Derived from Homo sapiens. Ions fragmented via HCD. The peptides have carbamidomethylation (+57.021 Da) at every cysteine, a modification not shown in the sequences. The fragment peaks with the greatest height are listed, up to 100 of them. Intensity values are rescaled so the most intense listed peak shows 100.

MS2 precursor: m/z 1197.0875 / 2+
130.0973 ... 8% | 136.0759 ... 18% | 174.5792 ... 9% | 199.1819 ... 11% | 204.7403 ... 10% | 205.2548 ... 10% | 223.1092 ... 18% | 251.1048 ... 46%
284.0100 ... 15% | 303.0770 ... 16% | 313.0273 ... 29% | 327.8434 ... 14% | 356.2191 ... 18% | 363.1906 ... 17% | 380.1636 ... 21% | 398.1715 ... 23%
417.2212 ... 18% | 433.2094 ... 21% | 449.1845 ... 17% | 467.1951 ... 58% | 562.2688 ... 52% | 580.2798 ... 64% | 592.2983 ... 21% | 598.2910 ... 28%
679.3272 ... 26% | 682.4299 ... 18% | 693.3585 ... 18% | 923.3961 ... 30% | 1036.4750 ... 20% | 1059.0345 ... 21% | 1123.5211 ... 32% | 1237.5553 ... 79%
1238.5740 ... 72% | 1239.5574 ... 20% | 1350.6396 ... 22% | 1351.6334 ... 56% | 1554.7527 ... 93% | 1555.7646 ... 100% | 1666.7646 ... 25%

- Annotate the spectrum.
  1555.7646: y14 isotope, 1554.7527: y14, 1237.5553: y11, 580.2798: b5-H2O, 467.1951: b4-H2O, 562.2688: y10++, 251.1048: b2, 1123.5211: y10, 923.3961: y8, 598.2910: b5, 679.3272: y6, 398.1715: b3, 1350.6396: y12, 592.2983: y5, 380.1636: b3-H2O, 1036.4750: y9, 693.3585: b6-H2O, 223.1092: a2, 136.0759: imm(Y), 363.1906: y3

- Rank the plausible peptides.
  - SYFSLLQGFINSLDESTQESK | 99%

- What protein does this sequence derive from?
  BRO1 domain-containing protein BROX (BROX, Q5VW32), residues 63 to 83.

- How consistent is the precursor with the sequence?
  The theoretical value, m/z 1197.0790, yields a relative error of +7.1 ppm.

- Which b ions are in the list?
  b2, b3 and b5.